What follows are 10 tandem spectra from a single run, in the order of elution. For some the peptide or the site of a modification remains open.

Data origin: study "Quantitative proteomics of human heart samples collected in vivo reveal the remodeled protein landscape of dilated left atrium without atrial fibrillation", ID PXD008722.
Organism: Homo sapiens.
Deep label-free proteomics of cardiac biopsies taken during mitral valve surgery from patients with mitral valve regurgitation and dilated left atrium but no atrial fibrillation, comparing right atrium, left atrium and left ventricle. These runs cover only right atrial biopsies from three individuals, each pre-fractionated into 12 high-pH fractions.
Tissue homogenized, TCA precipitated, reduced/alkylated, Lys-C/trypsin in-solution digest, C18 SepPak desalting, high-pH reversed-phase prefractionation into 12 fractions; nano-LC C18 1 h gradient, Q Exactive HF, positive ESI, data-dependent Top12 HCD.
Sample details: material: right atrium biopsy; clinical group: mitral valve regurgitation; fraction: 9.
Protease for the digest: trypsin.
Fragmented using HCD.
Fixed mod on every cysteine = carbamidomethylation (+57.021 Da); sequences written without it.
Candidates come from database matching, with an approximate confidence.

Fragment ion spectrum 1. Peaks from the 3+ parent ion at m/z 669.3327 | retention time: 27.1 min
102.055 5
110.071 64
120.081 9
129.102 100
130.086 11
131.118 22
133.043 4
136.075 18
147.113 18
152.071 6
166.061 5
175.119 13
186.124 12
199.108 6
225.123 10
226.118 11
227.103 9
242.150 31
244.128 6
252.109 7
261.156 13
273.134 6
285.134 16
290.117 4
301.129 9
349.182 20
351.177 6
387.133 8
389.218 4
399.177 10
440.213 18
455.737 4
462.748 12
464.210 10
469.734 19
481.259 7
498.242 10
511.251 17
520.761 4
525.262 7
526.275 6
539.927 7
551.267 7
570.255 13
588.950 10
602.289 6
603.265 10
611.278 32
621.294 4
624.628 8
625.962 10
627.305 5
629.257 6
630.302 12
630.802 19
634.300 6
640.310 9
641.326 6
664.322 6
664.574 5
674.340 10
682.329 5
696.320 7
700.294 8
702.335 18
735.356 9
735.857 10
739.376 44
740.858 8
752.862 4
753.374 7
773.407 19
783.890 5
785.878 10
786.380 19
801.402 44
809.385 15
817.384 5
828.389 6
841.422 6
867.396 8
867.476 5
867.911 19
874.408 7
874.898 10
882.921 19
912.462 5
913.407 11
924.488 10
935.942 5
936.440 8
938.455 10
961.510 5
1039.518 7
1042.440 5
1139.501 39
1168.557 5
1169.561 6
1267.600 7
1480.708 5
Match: no reliable match

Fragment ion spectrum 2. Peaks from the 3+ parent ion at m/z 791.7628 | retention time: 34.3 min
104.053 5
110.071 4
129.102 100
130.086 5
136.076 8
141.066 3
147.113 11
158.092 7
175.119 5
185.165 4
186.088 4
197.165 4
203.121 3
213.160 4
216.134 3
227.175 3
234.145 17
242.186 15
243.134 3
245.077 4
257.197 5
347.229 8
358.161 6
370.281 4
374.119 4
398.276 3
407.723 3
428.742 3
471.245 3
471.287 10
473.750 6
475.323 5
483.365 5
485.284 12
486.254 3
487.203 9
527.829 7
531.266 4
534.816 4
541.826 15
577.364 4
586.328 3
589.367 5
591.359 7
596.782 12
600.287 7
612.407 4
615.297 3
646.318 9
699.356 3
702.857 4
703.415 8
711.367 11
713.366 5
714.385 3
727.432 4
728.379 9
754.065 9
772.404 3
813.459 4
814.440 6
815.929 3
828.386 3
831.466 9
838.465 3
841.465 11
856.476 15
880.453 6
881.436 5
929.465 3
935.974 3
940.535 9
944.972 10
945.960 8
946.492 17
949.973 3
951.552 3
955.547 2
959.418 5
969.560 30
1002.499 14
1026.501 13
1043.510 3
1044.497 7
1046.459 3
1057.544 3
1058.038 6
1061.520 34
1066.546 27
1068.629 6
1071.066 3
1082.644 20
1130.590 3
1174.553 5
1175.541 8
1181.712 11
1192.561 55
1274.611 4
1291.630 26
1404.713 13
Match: unidentified

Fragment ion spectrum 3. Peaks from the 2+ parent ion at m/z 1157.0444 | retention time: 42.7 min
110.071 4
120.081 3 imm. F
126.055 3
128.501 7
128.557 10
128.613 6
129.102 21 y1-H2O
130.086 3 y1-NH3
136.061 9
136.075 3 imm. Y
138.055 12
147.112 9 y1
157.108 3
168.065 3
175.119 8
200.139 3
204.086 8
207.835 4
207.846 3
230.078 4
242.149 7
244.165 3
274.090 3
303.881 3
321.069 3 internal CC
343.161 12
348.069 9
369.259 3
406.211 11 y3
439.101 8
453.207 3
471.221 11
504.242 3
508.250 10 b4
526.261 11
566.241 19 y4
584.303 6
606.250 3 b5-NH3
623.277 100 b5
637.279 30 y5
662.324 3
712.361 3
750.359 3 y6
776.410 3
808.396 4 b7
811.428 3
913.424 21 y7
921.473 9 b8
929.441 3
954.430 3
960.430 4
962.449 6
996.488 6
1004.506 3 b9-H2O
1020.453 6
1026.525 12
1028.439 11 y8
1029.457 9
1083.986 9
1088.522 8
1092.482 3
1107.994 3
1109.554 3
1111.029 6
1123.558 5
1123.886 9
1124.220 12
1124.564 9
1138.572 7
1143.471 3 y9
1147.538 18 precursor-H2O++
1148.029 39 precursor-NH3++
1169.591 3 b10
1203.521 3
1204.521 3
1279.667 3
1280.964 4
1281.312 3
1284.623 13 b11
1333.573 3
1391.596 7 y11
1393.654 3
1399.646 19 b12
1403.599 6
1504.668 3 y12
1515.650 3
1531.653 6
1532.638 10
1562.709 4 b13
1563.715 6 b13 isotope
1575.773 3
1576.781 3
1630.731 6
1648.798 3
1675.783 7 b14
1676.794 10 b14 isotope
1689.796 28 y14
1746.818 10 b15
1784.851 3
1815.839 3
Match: RYSTN[+0.9840]GKITFDDYIACCVK as its M+1 isotope
P(correct): 0.90
Mods: deamidation on N5 | Molecular formula: C100H154N26O33S2 | Explained intensity: 54%

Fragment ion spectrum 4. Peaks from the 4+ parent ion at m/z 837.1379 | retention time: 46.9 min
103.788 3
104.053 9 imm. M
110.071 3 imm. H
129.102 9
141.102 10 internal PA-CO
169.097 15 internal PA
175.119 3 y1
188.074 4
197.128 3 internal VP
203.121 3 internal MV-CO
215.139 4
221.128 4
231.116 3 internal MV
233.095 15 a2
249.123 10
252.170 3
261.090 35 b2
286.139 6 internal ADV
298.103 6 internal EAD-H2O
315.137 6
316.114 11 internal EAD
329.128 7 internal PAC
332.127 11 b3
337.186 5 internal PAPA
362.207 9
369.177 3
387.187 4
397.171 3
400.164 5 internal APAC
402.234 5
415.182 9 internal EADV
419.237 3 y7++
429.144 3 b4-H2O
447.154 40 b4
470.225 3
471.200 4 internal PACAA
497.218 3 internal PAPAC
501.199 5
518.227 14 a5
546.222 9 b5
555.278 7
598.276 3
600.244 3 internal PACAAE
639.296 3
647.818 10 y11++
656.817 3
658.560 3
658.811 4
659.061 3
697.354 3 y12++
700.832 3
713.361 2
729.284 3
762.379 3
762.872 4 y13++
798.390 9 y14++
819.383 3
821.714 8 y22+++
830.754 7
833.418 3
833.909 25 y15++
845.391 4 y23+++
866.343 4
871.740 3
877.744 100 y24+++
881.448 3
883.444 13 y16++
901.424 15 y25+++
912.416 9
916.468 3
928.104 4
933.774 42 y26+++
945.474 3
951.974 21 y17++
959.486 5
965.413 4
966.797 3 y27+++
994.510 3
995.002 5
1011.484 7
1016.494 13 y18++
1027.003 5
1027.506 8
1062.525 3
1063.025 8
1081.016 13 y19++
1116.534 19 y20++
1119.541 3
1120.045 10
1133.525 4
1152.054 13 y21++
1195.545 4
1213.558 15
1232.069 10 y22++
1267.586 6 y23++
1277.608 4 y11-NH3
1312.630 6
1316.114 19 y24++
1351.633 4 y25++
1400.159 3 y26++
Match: MEADVPAPACAAEEHVAAMVPACEPSRQPPR as its M+1 isotope
P(correct): 0.99
Mods: only the fixed ones | Molecular formula: C139H222N42O46S4 | Explained intensity: 71%

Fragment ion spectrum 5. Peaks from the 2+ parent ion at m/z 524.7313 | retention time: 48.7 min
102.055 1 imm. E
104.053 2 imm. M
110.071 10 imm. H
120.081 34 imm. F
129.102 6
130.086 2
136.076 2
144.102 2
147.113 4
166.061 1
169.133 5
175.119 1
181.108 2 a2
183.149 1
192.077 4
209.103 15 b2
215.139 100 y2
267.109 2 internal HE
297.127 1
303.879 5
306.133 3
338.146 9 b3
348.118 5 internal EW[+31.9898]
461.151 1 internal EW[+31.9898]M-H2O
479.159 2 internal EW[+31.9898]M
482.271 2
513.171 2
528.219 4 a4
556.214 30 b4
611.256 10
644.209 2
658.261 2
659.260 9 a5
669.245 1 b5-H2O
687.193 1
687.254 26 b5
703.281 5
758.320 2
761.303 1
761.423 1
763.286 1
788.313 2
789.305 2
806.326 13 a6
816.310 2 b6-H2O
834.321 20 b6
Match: AHEW[+31.9898]MFPV
P(correct): 0.90
Mods: dioxidation on W4 | Molecular formula: C49H65N11O13S | Explained intensity: 80%

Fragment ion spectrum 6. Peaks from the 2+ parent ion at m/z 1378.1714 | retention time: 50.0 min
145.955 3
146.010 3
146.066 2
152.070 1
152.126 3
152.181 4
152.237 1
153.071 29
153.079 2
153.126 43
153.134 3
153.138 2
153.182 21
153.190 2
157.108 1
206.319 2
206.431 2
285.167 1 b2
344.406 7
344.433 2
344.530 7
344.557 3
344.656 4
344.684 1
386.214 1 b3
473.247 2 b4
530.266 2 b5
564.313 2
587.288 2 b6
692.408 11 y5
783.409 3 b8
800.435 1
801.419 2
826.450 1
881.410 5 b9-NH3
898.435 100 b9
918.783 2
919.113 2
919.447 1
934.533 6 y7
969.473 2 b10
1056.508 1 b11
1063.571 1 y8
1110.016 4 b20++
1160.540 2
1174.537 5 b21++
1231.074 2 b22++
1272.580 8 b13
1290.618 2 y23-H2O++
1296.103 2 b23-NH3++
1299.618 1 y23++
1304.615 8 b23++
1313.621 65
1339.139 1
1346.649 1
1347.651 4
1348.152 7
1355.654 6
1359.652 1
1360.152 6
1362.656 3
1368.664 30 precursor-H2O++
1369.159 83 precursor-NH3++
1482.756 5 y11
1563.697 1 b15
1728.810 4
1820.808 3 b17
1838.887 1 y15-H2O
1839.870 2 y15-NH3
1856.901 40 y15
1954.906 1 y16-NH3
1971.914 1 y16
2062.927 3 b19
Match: RQTSGGPVDASSEYQQELERELFK as its M+1 isotope
P(correct): 0.99
Mods: none | Molecular formula: C117H184N34O43 | Explained intensity: 57%

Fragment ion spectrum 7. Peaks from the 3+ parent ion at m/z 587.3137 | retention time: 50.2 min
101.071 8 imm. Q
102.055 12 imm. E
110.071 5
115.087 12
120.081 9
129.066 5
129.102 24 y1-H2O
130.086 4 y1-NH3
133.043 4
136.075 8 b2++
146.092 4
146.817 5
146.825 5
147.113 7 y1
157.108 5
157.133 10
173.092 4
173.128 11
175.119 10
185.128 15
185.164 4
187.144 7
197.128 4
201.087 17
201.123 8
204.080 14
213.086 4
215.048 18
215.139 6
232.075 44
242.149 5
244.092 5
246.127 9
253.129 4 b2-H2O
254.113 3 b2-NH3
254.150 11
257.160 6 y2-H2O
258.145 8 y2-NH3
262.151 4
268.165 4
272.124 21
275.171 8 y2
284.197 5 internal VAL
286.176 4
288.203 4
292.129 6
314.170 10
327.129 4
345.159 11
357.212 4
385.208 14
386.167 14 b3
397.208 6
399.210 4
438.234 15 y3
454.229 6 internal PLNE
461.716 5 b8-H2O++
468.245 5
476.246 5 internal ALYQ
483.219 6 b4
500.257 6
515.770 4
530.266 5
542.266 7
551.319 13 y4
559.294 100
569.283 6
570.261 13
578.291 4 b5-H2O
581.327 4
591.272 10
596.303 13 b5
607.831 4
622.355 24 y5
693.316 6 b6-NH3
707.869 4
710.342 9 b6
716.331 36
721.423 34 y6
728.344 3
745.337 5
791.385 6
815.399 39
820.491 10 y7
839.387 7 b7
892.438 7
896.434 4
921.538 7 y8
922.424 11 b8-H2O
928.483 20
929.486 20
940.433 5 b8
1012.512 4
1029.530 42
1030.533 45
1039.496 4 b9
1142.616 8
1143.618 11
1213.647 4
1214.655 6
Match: [+27.9949]-NKDPLNETVVALYQK
P(correct): 0.85
Mods: formylation on the N-terminus | Molecular formula: C78H126N20O26 | Explained intensity: 27%

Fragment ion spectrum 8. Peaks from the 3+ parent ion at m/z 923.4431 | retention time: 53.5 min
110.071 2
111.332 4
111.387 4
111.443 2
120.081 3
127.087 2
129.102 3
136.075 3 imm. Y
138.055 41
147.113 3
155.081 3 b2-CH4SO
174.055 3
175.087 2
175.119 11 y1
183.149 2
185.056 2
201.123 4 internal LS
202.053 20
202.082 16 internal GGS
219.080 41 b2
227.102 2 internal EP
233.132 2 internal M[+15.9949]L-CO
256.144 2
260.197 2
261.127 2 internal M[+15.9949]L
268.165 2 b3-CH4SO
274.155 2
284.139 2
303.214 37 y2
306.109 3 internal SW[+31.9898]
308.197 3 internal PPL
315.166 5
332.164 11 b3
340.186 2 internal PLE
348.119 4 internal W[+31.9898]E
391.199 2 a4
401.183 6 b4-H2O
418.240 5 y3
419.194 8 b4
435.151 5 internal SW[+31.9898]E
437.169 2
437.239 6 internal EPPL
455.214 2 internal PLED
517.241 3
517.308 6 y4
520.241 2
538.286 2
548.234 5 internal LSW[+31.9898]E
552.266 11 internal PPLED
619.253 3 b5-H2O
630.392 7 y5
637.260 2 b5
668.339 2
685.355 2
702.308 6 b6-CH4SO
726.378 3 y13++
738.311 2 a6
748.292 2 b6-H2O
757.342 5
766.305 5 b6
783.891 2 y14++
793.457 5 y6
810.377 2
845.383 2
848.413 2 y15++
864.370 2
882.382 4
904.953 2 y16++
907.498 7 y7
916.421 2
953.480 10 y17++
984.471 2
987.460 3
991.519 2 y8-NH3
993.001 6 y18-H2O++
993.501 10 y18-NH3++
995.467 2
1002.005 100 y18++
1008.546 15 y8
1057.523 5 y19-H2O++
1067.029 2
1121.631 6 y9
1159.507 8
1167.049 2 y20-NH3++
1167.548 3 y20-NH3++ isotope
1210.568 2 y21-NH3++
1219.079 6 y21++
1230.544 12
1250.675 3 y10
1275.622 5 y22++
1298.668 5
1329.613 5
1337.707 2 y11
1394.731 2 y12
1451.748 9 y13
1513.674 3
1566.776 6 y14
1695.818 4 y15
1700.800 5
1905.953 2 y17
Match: AM[+15.9949]LSW[+31.9898]EPPLEDGGSEITNYIVDKR
P(correct): 0.90
Mods: oxidation on M2 and dioxidation on W5 | Molecular formula: C120H186N30O43S | Explained intensity: 71%

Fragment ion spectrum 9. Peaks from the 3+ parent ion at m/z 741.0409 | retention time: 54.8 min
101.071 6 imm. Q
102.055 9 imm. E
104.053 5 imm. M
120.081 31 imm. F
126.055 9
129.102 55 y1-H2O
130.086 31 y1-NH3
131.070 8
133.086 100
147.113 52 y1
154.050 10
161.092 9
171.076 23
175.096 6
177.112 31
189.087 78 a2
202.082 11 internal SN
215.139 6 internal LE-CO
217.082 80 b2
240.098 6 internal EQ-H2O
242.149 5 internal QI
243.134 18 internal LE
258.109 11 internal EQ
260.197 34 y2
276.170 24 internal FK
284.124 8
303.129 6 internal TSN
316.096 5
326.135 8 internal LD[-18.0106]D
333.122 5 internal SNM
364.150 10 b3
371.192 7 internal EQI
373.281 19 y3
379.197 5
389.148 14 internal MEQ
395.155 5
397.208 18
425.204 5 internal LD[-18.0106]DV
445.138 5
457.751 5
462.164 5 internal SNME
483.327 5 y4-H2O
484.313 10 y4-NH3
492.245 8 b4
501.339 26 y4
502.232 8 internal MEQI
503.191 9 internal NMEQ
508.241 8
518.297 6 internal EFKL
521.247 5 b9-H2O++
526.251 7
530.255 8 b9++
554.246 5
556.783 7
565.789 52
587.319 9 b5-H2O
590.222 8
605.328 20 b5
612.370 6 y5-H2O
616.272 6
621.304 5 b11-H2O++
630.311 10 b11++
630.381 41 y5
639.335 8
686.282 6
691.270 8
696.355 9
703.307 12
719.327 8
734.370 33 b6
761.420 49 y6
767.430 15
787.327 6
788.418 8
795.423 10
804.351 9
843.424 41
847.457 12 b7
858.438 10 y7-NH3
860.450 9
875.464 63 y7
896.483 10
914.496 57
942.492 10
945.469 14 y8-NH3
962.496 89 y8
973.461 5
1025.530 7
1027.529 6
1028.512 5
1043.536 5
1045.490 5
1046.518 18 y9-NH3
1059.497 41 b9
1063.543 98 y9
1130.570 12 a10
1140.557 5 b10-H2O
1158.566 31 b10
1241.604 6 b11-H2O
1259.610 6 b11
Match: SEFKLELD[-18.0106]DVTSNMEQIIK
P(correct): 0.85
Mods: dehydration on D8 | Molecular formula: C97H157N23O34S | Explained intensity: 67%

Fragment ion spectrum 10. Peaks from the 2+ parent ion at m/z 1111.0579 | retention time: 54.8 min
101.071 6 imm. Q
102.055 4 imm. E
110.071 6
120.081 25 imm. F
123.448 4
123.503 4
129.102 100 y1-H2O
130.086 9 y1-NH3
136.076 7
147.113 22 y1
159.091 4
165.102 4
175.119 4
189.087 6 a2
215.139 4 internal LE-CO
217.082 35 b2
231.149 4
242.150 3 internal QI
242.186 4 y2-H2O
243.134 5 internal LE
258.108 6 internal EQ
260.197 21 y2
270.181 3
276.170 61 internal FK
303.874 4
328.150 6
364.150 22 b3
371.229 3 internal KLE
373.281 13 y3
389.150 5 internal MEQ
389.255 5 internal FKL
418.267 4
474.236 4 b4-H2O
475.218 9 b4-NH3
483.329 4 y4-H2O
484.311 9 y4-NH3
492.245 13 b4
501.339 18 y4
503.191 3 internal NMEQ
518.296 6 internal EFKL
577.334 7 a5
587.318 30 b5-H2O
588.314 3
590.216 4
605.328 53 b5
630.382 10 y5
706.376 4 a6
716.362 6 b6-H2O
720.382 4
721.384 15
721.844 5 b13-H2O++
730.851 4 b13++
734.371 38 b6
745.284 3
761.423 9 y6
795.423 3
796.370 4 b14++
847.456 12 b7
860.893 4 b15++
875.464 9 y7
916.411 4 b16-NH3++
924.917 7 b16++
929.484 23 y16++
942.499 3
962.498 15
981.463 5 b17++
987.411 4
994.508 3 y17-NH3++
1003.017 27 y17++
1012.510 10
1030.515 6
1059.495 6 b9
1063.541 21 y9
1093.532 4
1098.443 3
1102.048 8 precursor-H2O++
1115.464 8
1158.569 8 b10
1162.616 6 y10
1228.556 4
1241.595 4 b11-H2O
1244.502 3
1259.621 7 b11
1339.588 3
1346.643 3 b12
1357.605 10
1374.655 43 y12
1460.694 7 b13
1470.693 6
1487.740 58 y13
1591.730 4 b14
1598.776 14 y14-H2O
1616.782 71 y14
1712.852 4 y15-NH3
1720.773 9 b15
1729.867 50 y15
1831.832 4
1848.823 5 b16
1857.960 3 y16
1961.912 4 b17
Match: SEFKLELDD[-18.0106]VTSNMEQIIK
P(correct): 0.50
Other contenders: SEFKLELD[-18.0106]DVTSNMEQIIK (confidence 0.40)